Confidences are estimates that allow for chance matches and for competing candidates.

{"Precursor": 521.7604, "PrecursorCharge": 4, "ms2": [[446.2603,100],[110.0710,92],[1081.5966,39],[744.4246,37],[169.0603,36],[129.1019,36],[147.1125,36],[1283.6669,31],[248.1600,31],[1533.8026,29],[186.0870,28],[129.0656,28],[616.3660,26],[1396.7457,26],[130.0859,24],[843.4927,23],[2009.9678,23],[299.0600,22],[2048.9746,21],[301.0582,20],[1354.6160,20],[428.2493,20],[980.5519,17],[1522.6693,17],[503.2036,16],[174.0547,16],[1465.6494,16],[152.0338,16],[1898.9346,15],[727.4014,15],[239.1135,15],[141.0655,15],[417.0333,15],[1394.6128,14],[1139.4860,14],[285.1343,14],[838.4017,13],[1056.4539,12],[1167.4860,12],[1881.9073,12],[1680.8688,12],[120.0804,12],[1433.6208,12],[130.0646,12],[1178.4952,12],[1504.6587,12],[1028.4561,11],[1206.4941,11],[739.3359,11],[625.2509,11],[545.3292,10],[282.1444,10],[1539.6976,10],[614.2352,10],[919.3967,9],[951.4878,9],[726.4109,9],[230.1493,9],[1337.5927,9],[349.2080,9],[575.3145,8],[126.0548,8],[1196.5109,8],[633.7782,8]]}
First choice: GQW[Dioxidation]FHISDTHVQAVPTTK
Match confidence: fair, 80%
Ions assigned: 110.0710 [immonium H]; 120.0804 [immonium F]; 129.1019 [y1-H2O+]; 130.0859 [y1-NH3+]; 147.1125 [y1+]; 169.0603 [b2-NH3+]; 186.0870 [b2+]; 230.1493 [y2-H2O+]; 239.1135 [int(TH)]; 248.1600 [y2+]; 285.1343 [int(FH)]; 349.2080 [y3+]; 428.2493 [y4-H2O+]; 446.2603 [y4+]; 503.2036 [int(W[Dioxidation]FH)]; 545.3292 [y5+]; 616.3660 [y6+]; 726.4109 [y7-H2O+]; 727.4014 [y7-NH3+]; 744.4246 [y7+]; 843.4927 [y8+]; 980.5519 [y9+]; 1081.5966 [y10+]; 1283.6669 [y12+]; 1396.7457 [y13+]; 1522.6693 [b13-NH3+]; 1533.8026 [y14+]; 1539.6976 [b13+]; 1680.8688 [y15+]; 1881.9073 [y16-NH3+]; 1898.9346 [y16+]; 2009.9678 [y17-NH3+]

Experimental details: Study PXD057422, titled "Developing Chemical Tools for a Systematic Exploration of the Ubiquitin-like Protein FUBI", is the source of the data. The sample was obtained from Homo sapiens. Digestion: trypsin. The peptides were measured on Orbitrap Exploris 480. Processing: isotope clusters collapsed and converted to charge 1; other peaks left as measured.